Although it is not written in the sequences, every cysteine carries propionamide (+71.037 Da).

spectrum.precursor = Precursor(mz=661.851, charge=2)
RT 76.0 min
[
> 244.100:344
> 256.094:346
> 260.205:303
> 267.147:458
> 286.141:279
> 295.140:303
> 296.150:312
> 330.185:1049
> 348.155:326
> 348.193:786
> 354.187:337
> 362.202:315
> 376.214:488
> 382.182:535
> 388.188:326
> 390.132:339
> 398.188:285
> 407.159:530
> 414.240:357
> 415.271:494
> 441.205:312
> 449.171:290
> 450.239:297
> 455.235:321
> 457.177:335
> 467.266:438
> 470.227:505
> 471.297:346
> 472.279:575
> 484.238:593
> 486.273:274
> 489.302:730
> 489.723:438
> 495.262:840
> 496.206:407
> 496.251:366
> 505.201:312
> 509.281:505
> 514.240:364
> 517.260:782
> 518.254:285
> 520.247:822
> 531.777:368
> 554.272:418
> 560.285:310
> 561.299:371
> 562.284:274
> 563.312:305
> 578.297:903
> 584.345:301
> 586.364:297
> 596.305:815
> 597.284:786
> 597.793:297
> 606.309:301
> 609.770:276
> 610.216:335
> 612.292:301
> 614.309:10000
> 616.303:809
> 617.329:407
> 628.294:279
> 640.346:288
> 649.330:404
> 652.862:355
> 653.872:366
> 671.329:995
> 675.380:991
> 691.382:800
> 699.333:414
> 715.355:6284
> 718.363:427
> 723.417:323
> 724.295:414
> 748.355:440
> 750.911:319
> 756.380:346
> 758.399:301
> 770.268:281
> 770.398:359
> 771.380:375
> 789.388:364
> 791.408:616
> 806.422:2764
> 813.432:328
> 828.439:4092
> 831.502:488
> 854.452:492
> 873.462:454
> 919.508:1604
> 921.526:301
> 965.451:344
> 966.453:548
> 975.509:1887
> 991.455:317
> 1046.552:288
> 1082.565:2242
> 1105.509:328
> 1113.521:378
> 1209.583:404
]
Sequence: LSFFLTPPCAR
Probability correct: 99%
Mods: only the fixed ones; Intensity explained: 42%; Cleavages seen: 5 of 10; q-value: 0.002; Protein match: Signal transducer and activator of transcription 1-alpha/beta (STAT1, P42224); Location: 484-494; Order not fixed by the main ion series: L1-F3, P8-R11
Annotated peaks: [(517.260, "y4+"), (614.309, "y5+ +P"), (715.355, "y6+ +T"), (828.439, "y7+ +L"), (975.509, "y8+ +F"), (348.193, "b3+ +LSF"), (495.262, "b4+ +F"), (597.284, "y5-NH3+"), (596.305, "y10-H2O++"), (330.185, "b3-H2O+"), (691.382, "b6-H2O+"), (467.266, "a4+"), (509.281, "int. FFLT")]

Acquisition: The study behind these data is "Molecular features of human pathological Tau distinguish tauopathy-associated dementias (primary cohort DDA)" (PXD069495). Source organism: Homo sapiens. Sample details: material: cerebral cortex; clinical group: chronic traumatic encephalopathy; extract: sarkosyl-insoluble fraction. Digestion of the proteins employed trypsin. Acquisition was done on timsTOF Pro.